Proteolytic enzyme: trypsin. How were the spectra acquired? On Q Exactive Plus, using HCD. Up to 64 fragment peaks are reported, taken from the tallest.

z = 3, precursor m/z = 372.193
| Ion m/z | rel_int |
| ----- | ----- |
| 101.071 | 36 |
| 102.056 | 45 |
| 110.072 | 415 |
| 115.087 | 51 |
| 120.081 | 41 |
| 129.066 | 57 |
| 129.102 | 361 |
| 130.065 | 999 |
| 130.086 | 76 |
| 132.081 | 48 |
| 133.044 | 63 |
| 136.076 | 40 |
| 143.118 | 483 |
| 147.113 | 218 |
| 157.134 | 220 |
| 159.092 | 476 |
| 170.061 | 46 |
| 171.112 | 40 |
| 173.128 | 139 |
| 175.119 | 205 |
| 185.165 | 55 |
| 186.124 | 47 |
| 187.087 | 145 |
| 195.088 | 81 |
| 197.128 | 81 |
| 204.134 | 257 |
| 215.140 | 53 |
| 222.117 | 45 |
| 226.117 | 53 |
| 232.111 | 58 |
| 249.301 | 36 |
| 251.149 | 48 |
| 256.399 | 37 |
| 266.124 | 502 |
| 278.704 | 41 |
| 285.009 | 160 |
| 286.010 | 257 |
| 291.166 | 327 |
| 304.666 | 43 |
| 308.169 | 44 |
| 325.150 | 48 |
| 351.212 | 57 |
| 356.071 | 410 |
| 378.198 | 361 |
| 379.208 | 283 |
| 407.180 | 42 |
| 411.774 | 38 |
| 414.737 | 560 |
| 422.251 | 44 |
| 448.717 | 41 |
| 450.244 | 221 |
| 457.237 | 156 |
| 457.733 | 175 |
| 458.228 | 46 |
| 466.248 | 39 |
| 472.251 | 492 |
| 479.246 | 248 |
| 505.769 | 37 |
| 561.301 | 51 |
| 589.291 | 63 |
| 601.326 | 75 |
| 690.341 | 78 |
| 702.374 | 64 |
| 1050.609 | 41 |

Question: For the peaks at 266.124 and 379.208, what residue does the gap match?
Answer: Between the peaks lies a gap of 113.084, matching leucine or isoleucine (L/I), for which the residue mass is 113.084.

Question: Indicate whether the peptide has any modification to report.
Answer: None to report.

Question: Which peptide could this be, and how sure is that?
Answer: AGHIAWTSSGK
Match probability: 99%

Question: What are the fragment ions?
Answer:
101.07 a2
110.07 imm(H)
129.07 b2
129.10 y1-H2O
130.09 y1-NH3
147.11 y1
159.09 imm(W)
186.12 y2-H2O
204.13 y2
266.12 b3
291.17 y3
308.17 internal GHI
351.21 a4
378.20 y4
379.21 b4
422.25 a5
450.24 b5
479.25 y5